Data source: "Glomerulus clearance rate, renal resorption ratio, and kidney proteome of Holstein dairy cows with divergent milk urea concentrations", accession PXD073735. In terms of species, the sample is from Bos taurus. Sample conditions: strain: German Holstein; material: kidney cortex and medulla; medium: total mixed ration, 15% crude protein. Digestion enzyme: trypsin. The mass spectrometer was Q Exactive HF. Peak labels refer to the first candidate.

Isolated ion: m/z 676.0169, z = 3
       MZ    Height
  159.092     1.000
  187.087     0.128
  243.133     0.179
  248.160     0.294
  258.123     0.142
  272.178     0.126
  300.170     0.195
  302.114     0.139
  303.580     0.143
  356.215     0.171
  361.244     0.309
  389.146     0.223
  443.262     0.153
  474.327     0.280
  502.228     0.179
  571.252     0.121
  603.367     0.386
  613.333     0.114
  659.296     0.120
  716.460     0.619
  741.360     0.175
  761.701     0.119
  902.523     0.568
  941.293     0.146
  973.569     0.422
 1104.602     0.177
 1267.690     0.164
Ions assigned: 159.09 imm W; 243.13 internal-LE; 248.16 y2+; 258.12 internal-AW; 300.17 internal-WL; 302.11 internal-DW; 356.22 internal-LEI; 361.24 y3+; 389.15 internal-SDW; 443.26 y7-NH3++; 474.33 y4+; 502.23 internal-ISDW; 603.37 y5+; 716.46 y6+; 741.36 b7-H2O+; 902.52 y7+; 973.57 y8+; 1104.60 y9+; 1267.69 y10+
What it could be: {"GSISDWLYMAWLEILTK": 0.99}
Mods: none; Calculated monoisotopic mass: 2025.0281 Da; Precursor error: +0.4 ppm; Species: Bos taurus; Measured neutral mass: 2025.029 Da